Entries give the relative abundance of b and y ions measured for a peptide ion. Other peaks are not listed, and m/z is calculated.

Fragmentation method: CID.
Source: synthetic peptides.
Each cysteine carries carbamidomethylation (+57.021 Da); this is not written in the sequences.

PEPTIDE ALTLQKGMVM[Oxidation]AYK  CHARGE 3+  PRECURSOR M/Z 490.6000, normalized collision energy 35
147.113 7 y1
185.128 74 b2
191.110 2 y3 2+
264.628 5 y4 2+
286.176 33 b3
310.176 11 y2
314.162 23 y5 2+
328.211 6 b6 2+
356.721 8 b7 2+
379.682 7 y6 2+
381.213 40 y3
399.260 19 b4
408.193 26 y7 2+
422.241 17 b8 2+
471.776 44 b9 2+
472.241 111 y8 2+
527.319 46 b5
528.249 68 y4
536.270 83 y9 2+
545.293 7 b10 2+
580.812 5 b11 2+
592.812 156 y10 2+
627.317 56 y5
643.336 999 y11 2+
655.414 5 b6
662.344 64 b12 2+
699.878 15 y12 2+
712.435 4 b7
758.358 8 y6
815.379 15 y7
843.476 3 b8
943.474 2 y8
1071.533 1 y9
1160.617 1 b11

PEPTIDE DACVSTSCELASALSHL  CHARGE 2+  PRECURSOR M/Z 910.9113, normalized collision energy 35
269.161 23 y2
347.102 93 b3
356.193 91 y3
406.237 9 y8 2+
446.170 81 b4
469.277 111 y4
533.202 44 b5
540.314 105 y5
594.290 40 y11 2+
627.346 269 y6
634.250 58 b6
644.814 30 y12 2+
688.330 65 y13 2+
698.383 245 y7
721.282 76 b7
737.864 86 y14 2+
811.467 153 y8
817.879 287 y15 2+
845.364 999 b16 2+
853.398 340 y16 2+
940.510 95 y9
1010.355 48 b9
1100.541 175 y10
1123.439 148 b10
1187.573 241 y11
1194.477 223 b11
1281.509 83 b12
1288.620 136 y12
1352.546 48 b13
1375.652 383 y13
1465.630 67 b14
1474.721 75 y14
1552.662 29 b15
1634.751 2 y15
1705.788 3 y16

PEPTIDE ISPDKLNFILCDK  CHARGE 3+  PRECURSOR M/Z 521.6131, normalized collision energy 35
201.123 71 b2
262.140 1 y2
268.131 1 y4 2+
298.176 1 b3
324.673 2 y5 2+
327.695 1 b6 2+
384.716 1 b7 2+
398.207 1 y6 2+
413.203 1 b4
422.170 3 y3
455.229 399 y7 2+
458.250 4 b8 2+
511.771 1 y8 2+
514.792 1 b9 2+
535.254 18 y4
541.298 1 b5
571.334 2 b10 2+
575.818 3 y9 2+
633.332 3 y10 2+
648.339 5 y5
654.382 1 b6
681.858 999 y11 2+
708.863 1 b12 2+
725.374 47 y12 2+
768.425 1 b7
795.407 2 y6
909.450 1 y7
915.493 3 b8
1022.534 1 y8
1028.578 1 b9
1150.629 1 y9
1265.656 1 y10

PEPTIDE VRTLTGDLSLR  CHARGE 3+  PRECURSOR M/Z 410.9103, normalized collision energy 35
175.119 28 y1
179.116 3 b3 2+
188.121 14 y3 2+
235.658 37 b4 2+
244.663 188 y4 2+
256.177 32 b2
286.182 167 b5 2+
288.203 245 y2
302.177 84 y5 2+
314.692 65 b6 2+
330.687 170 y6 2+
357.224 30 b3
372.206 546 b7 2+
375.235 999 y3
381.211 125 y7 2+
428.748 866 b8 2+
437.753 5 y8 2+
470.309 146 b4
472.264 175 b9 2+
488.277 360 y9 2+
488.319 360 y4
566.328 16 y10 2+
571.356 244 b5
603.346 88 y5
628.378 80 b6
660.367 141 y6
743.405 207 b7
761.415 21 y7
856.489 6 b8
943.521 1 b9

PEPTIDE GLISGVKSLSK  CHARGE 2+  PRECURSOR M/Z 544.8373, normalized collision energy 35
171.113 43 b2
234.145 91 y2
284.197 99 b3
328.211 5 b7 2+
331.216 4 y6 2+
347.229 31 y3
359.727 36 y7 2+
371.229 104 b4
403.243 463 y8 2+
428.250 32 b5
428.269 32 b9 2+
434.261 226 y4
459.785 999 y9 2+
471.785 24 b10 2+
516.327 115 y10 2+
527.319 346 b6
562.356 163 y5
655.414 18 b7
661.424 113 y6
718.446 476 y7
742.446 52 b8
805.478 998 y8
855.530 143 b9
918.562 179 y9
942.562 127 b10
1031.646 1 y10

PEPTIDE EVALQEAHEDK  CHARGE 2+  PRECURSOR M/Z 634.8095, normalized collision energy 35
229.118 83 b2
262.140 127 y2
300.143 143 y5 2+
300.155 143 b3
391.182 152 y3
413.239 54 b4
428.693 38 y7 2+
485.235 227 y8 2+
504.243 2 b9 2+
520.754 999 y9 2+
528.241 313 y4
541.298 33 b5
570.288 149 y10 2+
599.278 370 y5
670.341 44 b6
728.321 574 y6
741.378 53 b7
856.380 721 y7
878.437 184 b8
969.464 318 y8
1007.479 238 b9
1040.501 501 y9
1122.506 150 b10

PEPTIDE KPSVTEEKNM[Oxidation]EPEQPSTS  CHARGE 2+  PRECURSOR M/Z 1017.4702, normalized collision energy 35
294.130 1 y3
313.187 2 b3
391.182 347 y4
412.255 52 b4
507.267 7 b9 2+
513.303 32 b5
519.241 116 y5
580.784 5 b10 2+
632.280 2 y11 2+
642.346 138 b6
645.306 10 b11 2+
648.284 15 y6
693.832 11 b12 2+
745.336 914 y7
758.353 100 b13 2+
771.388 234 b7
811.846 13 y14 2+
822.383 999 b14 2+
861.380 38 y15 2+
870.909 94 b15 2+
874.379 124 y8
899.483 291 b8
904.896 47 y16 2+
914.425 185 b16 2+
953.423 143 y17 2+
964.949 608 b17 2+
1021.414 12 y9
1135.457 137 y10
1160.562 126 b10
1263.552 162 y11
1289.604 923 b11
1386.657 25 b12
1392.595 164 y12
1515.700 368 b13
1521.637 51 y13
1622.685 124 y14
1643.758 689 b14
1721.753 44 y15
1808.786 155 y16
1905.838 16 y17

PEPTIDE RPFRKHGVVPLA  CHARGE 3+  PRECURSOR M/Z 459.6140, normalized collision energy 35
201.118 7 b3 2+
203.139 16 y2
254.161 13 b2
279.169 2 b4 2+
300.192 274 y3
343.216 28 b5 2+
399.260 21 y4
401.230 21 b3
410.756 14 y8 2+
411.746 23 b6 2+
440.257 19 b7 2+
488.806 10 y9 2+
489.791 39 b8 2+
498.329 3 y5
539.325 906 b9 2+
555.350 6 y6
562.340 8 y10 2+
587.851 62 b10 2+
610.867 14 y11 2+
644.393 999 b11 2+
685.426 1 b5
692.409 15 y7
820.504 1 y8
822.485 1 b6
1174.696 1 b10

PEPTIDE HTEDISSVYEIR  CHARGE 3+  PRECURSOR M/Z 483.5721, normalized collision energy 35
175.119 16 y1
209.126 2 y3 2+
239.114 4 b2
242.095 25 b4 2+
288.203 68 y2
290.658 137 y4 2+
298.637 18 b5 2+
340.192 79 y5 2+
342.153 53 b6 2+
368.156 76 b3
383.708 129 y6 2+
385.669 16 b7 2+
417.246 165 y3
435.204 209 b8 2+
483.183 1 b4
516.735 150 b9 2+
541.280 16 y9 2+
580.309 999 y4
581.257 431 b10 2+
596.267 128 b5
605.801 149 y10 2+
637.799 55 b11 2+
656.325 2 y11 2+
679.377 66 y5
683.299 81 b6
766.409 53 y6
770.332 102 b7
853.441 18 y7
869.400 91 b8
1032.463 1 b9
1161.506 4 b10

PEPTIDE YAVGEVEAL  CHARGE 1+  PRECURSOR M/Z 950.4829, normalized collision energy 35
332.182 5 y3
334.176 21 b3
391.198 5 b4
431.250 16 y4
520.240 148 b5
560.293 14 y5
617.314 66 y6
619.309 317 b6
716.383 251 y7
748.351 440 b7
787.420 12 y8
819.388 999 b8

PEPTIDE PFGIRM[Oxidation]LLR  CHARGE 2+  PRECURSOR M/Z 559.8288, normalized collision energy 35
175.119 429 y1
245.128 144 b2
286.171 34 b5 2+
288.203 92 y2
302.150 90 b3
352.715 15 y5 2+
359.689 29 b6 2+
401.287 111 y3
409.257 87 y6 2+
415.234 63 b4
416.231 82 b7 2+
437.768 200 y7 2+
511.302 263 y8 2+
548.323 337 y4
571.335 190 b5
704.424 30 y5
718.370 88 b6
817.508 12 y6
831.455 129 b7
874.529 113 y7
944.539 999 b8

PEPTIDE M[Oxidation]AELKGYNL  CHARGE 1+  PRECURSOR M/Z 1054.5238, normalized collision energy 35
348.122 250 b3
461.206 488 b4
466.230 8 y4
589.301 237 b5
594.325 609 y5
646.323 219 b6
707.409 682 y6
809.386 999 b7
836.451 220 y7
907.488 36 y8
923.429 640 b8

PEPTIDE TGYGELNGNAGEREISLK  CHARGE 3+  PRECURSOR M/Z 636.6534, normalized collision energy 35
260.197 7 y2
295.181 1 y5 2+
322.140 39 b3
347.229 6 y3
373.232 7 y6 2+
379.161 12 b4
437.753 3 y7 2+
460.313 11 y4
466.264 12 y8 2+
501.783 11 y9 2+
508.204 33 b5
558.804 20 y10 2+
587.315 96 y11 2+
589.356 7 y5
621.288 43 b6
644.336 68 y12 2+
660.302 1 b13 2+
700.878 374 y13 2+
724.824 4 b14 2+
735.331 5 b7
745.457 8 y6
765.400 178 y14 2+
781.366 5 b15 2+
792.352 2 b8
793.910 999 y15 2+
824.882 4 b16 2+
875.442 332 y16 2+
881.424 9 b17 2+
903.953 72 y17 2+
906.395 4 b9
931.521 3 y8
977.432 2 b10
1002.558 3 y9
1034.454 1 b11
1163.496 1 b12
1173.622 1 y11
1319.597 1 b13

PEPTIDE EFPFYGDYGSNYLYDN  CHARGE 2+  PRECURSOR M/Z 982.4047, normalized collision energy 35
277.118 9 b2
374.171 11 b3
411.151 460 y3
521.239 189 b4
524.235 211 y4
684.303 400 b5
687.298 268 y5
741.324 110 b6
801.341 220 y6
856.351 266 b7
888.373 238 y7
945.395 784 y8
1019.415 863 b8
1076.436 208 b9
1108.458 357 y9
1163.468 229 b10
1223.485 123 y10
1277.511 340 b11
1280.507 414 y11
1440.574 626 b12
1443.570 577 y12
1553.658 999 b13
1590.638 2 y13
1687.691 21 y14
1716.722 538 b14
1831.749 135 b15
1834.760 3 y15